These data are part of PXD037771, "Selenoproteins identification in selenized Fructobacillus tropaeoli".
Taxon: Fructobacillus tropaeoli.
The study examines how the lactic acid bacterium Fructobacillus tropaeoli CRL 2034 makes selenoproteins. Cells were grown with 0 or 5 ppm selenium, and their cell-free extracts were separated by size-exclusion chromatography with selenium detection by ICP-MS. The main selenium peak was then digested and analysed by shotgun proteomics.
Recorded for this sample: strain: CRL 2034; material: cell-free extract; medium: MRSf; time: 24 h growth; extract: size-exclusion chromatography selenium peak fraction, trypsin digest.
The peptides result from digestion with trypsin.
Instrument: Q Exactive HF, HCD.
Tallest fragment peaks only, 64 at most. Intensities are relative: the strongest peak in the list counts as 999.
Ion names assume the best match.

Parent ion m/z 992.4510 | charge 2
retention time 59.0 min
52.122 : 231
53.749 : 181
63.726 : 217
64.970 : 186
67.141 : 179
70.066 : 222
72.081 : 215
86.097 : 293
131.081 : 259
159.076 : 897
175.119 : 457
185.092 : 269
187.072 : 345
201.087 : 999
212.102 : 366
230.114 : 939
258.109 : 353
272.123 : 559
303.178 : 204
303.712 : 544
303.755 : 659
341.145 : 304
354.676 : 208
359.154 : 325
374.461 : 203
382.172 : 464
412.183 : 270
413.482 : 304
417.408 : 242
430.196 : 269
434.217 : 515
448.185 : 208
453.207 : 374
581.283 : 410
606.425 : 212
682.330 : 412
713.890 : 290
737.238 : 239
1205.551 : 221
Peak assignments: immonium L/I 86.097; a2 131.081; b2 159.076; y1 175.119; internal GE 187.072; internal AE 201.087; b3-18 212.102; b3 230.114; internal EAG 258.109; internal AAE 272.123; y2 303.178; b4-18 341.145; b4 359.154; b5-18 412.183; b5 430.196; y3 434.217; y4 581.283; y5 682.330
Ranking:
#1 SAAEAGELDTEDLTFMQR	almost certain, 99%
Chemical formula: C82H130N22O33S; Calculated mass: 1982.8891 Da; Precursor mass error: -0.9 ppm; Share of listed intensity explained: 58%; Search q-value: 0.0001; Taxon: Fructobacillus tropaeoli